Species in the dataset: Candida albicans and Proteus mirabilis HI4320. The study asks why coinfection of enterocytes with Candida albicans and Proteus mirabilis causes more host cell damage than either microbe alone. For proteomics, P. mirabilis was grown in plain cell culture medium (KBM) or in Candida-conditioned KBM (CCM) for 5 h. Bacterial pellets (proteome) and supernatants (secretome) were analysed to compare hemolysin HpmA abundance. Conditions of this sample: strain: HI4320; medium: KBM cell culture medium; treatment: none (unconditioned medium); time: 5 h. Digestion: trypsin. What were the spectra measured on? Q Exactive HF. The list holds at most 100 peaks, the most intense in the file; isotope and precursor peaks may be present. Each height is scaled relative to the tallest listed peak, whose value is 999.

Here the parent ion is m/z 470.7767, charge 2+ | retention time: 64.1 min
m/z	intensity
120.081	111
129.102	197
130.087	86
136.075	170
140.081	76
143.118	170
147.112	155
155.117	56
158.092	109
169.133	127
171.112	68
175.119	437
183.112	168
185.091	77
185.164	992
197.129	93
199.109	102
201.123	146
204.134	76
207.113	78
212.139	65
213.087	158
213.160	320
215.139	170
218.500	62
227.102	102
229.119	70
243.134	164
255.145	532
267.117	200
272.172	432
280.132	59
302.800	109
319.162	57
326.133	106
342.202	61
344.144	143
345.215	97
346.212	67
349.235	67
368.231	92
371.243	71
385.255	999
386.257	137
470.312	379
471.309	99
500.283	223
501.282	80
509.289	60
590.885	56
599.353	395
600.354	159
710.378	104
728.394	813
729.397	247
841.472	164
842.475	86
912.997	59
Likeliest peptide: VLEVDLPR, firm, 99%
PTMs: none
Precursor mass error: -0.1 ppm
Taxon: Proteus mirabilis
Observed mass: 939.539 Da
Residues the ladder does not order: none
Peak identities:
175.119,y1
272.172,y2
385.255,y3
500.283,y4
599.353,y5
728.394,y6
841.472,y7
213.160,b2
342.202,b3
158.092,y1-NH3
255.145,y2-NH3
368.231,y3-NH3
710.378,y6-H2O
185.164,a2
201.123,int EV-CO
215.139,int LE-CO
229.119,int EV
243.134,int LE
326.133,int EVD-H2O
344.144,int EVD
386.257,y3 isotope
501.282,y4 isotope
600.354,y5 isotope
729.397,y6 isotope
842.475,y7 isotope